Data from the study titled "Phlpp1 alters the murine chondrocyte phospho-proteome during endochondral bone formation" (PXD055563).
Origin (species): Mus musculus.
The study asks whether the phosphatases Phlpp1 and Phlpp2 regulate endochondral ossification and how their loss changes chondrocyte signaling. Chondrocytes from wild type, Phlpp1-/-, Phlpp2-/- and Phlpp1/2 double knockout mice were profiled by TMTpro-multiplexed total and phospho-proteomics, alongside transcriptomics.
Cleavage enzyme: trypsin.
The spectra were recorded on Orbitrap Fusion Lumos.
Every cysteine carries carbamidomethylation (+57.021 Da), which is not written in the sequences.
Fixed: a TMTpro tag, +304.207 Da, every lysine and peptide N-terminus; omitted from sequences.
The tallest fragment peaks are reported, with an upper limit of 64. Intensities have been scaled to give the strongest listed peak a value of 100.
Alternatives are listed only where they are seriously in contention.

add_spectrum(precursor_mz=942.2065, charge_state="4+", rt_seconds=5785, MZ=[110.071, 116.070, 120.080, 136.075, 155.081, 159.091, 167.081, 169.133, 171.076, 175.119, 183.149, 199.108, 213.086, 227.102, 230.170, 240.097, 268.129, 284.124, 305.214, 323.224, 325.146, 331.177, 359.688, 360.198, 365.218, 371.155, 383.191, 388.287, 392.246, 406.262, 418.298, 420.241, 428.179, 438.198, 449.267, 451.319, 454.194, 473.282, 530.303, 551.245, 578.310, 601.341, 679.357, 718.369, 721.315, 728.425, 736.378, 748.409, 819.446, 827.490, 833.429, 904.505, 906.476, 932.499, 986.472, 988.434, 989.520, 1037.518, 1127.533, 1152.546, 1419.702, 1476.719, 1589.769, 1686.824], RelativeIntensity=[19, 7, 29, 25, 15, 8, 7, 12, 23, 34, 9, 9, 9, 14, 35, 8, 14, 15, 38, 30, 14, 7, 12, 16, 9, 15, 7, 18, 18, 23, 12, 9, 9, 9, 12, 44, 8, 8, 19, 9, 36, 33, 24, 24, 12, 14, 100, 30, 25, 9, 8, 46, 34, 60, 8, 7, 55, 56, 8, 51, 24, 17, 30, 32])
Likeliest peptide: SGETGPVGP[Oxidation]P[Oxidation]GSP[Oxidation]GP[Oxidation]PGP[Oxidation]P[Oxidation]GPP[Oxidation]GPGIDMSAFAGLGQR (confidence 70%)
Precursor neutral mass: 3764.797 Da
Assignments:
m/z 120.08: imm(F)
m/z 155.08: internal GP
m/z 171.08: internal GP[Oxidation]
m/z 175.12: y1
m/z 199.11: internal P[Oxidation]P[Oxidation]-CO
m/z 227.10: internal P[Oxidation]P[Oxidation]
m/z 268.13: internal GP[Oxidation]P
m/z 284.12: internal GP[Oxidation]P[Oxidation]
m/z 305.21: whole tag
m/z 360.20: y3
m/z 371.16: internal P[Oxidation]P[Oxidation]GS
m/z 383.19: internal VGP[Oxidation]P[Oxidation]
m/z 392.25: b1
m/z 428.18: internal P[Oxidation]GSP[Oxidation]G
m/z 438.20: internal P[Oxidation]GP[Oxidation]PG
m/z 449.27: b2
m/z 473.28: y4
m/z 530.30: y5
m/z 551.25: internal P[Oxidation]GP[Oxidation]PGP[Oxidation]
m/z 578.31: b3
m/z 601.34: y6
m/z 679.36: b4
m/z 718.37: b5-H2O
m/z 736.38: b5
m/z 748.41: y7
m/z 819.45: y8
m/z 833.43: b6
m/z 904.51: a7
m/z 906.48: y9
m/z 932.50: b7
m/z 989.52: b8
m/z 1037.52: y10
m/z 1152.55: y11
m/z 1419.70: y14
m/z 1476.72: y15
m/z 1589.77: y16
m/z 1686.82: y17